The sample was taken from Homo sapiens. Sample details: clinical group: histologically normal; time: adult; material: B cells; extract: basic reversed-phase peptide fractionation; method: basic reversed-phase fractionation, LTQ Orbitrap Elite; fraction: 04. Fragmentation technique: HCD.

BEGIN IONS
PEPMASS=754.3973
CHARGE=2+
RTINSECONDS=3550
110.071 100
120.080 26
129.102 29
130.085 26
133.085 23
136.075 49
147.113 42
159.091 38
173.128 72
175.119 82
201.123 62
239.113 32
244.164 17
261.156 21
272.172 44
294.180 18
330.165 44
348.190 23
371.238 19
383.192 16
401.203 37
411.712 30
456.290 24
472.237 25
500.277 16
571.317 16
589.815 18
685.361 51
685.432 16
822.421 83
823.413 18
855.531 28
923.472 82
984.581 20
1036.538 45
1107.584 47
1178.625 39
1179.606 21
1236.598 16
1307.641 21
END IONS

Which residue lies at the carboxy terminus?
Arginine, i.e. R.

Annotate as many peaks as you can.
y1+	175.119
y2+	272.172
y3+	371.238
y4+	500.277
y5+	571.317
y6+	685.361
y7+	822.421
y7++	411.712
y8+	923.472
y9+	1036.538
y10+	1107.584
y11+	1178.625
y11++	589.815
b2+	201.123
b3+	330.165
b4+	401.203
b5+	472.237
b4-H2O+	383.192
a2+	173.128
int. TH	239.113
imm H	110.071

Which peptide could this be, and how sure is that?
SLEAALTHNAEVPR [near certain, 99%]

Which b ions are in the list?
b2, b3, b4 and b5.